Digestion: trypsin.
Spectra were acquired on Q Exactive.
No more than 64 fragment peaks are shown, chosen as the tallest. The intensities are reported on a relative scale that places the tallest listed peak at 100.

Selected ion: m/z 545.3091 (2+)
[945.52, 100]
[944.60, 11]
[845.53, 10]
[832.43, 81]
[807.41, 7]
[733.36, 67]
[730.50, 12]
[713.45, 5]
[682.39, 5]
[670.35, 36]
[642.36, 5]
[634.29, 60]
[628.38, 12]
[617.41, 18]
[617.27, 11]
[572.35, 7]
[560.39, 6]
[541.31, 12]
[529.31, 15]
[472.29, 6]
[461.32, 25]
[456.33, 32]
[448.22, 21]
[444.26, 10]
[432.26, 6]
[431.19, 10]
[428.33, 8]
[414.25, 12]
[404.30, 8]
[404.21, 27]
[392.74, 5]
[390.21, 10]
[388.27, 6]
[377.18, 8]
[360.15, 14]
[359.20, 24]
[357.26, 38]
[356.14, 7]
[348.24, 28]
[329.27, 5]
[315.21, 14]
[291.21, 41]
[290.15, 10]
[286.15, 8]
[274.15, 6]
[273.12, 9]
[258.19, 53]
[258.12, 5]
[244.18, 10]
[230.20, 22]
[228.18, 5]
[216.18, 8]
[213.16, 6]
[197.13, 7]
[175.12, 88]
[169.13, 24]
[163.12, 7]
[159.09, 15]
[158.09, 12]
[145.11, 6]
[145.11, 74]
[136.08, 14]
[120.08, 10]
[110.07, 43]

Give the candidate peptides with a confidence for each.
[+144.1021]-LVVWASDR (almost certain, 99%)

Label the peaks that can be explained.
m/z 175.12: y1
m/z 290.15: y2
m/z 377.18: y3
m/z 448.22: y4
m/z 634.29: y5
m/z 733.36: y6
m/z 832.43: y7
m/z 258.19: b1
m/z 357.26: b2
m/z 456.33: b3
m/z 713.45: b5
m/z 158.09: y1-NH3
m/z 273.12: y2-NH3
m/z 360.15: y3-NH3
m/z 431.19: y4-NH3
m/z 617.27: y5-NH3
m/z 230.20: a1
m/z 329.27: a2
m/z 428.33: a3
m/z 258.12: int. WA
m/z 286.15: int. VW
m/z 159.09: imm W
m/z 145.11: cleaved tag

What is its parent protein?
Methylcrotonoyl-CoA carboxylase subunit alpha, mitochondrial (Mccc1, Q99MR8), residues 433 to 440.